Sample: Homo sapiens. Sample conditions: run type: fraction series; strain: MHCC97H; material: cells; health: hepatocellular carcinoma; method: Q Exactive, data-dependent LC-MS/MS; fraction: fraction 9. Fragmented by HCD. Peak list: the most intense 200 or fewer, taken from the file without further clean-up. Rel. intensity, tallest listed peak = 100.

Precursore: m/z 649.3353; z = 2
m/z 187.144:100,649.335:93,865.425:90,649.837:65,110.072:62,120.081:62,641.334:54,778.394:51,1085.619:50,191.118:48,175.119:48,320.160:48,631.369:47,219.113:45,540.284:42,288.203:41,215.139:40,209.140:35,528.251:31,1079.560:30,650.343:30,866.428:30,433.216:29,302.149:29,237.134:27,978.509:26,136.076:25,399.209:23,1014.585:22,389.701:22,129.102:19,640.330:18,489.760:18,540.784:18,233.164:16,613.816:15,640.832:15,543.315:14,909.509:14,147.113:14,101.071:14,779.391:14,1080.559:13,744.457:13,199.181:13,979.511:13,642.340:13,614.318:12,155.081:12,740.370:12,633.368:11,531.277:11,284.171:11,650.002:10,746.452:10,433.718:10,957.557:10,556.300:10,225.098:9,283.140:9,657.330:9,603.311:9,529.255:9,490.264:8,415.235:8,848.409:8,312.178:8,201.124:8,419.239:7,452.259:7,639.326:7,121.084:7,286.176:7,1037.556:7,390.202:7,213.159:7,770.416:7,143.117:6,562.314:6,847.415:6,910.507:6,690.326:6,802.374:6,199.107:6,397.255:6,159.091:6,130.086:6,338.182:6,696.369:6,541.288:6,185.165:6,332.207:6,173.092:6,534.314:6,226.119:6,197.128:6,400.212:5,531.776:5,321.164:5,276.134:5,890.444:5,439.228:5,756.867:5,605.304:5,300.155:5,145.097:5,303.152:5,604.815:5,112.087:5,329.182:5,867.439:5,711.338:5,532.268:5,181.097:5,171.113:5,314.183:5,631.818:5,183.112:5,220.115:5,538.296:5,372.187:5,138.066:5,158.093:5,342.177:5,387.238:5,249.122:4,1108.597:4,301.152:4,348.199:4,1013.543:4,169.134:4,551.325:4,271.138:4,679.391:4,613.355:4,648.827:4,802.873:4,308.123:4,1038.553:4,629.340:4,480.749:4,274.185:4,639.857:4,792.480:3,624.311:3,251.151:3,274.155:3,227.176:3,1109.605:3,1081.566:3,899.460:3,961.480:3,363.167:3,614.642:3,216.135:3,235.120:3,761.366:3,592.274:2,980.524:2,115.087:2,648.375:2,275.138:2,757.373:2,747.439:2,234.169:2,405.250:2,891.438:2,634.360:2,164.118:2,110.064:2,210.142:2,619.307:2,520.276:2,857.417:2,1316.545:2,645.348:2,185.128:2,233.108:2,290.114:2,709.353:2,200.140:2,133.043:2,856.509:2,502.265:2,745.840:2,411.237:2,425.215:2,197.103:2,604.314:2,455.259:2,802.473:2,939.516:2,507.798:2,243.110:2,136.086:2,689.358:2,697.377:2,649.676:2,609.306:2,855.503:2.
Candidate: AFTLSHLESHR
Probability correct: 0.99
PTMs: none | Formula: C57H88N18O17
Assigned peaks:
- imm. H, 110.072
- imm. R-NH3, 112.087
- imm. F, 120.081
- imm. F 13C, 121.084
- y1-NH3+, 158.093
- y1+, 175.119
- int(LS-H2O), 183.112
- int(TL-CO), 187.144
- a2+, 191.118
- int(SH-CO), 197.103
- int(TL-H2O), 197.128
- int(LS), 201.124
- int(TL), 215.139
- b2+, 219.113
- b2+ 13C, 220.115
- int(SH), 225.098
- int(FT), 249.122
- int(HL), 251.151
- b3-H2O+, 302.149
- b3-H2O+ 13C, 303.152
- y2+, 312.178
- b3+, 320.160
- b3+ 13C, 321.164
- int(LSH), 338.182
- y6++, 389.701
- y6++ 13C, 390.202
- y3+, 399.209
- y3+ 13C, 400.212
- b4-H2O+, 415.235
- y7++, 433.216
- y7++ 13C, 433.718
- int(TLSH), 439.228
- y8-H2O++, 480.749
- y8++, 489.760
- y8++ 13C, 490.264
- b5-H2O+, 502.265
- b5+, 520.276
- y4+, 528.251
- y4+ 13C, 529.255
- y9-H2O++, 531.277
- y9-H2O++ 13C, 531.776
- y9++, 540.284
- y9++ 13C, 540.784
- y9++ 13C2, 541.288
- y10-H2O++, 604.815
- y10-NH3++, 605.304
- y10++, 613.816
- y10++ 13C, 614.318
- y5-NH3+, 624.311
- a6+, 629.340
- b6-H2O+, 639.326
- p-H2O++, 640.330
- p-H2O++ 13C, 640.832
- y5+, 641.334
- y5+ 13C, 642.340
- p++, 649.335
- p++ 13C, 649.837
- p++ 13C2, 650.343
- b6+, 657.330
- y6-NH3+, 761.366
- b7+, 770.416
- y6+, 778.394
- y6+ 13C, 779.391
- y7-H2O+, 847.415
- y7+, 865.425
- y7+ 13C, 866.428
- y7+ 13C2, 867.439
- b8+, 899.460
- y8-NH3+, 961.480
- y8+, 978.509
- y8+ 13C, 979.511
- y9+, 1079.560
- y9+ 13C, 1080.559
- y9+ 13C2, 1081.566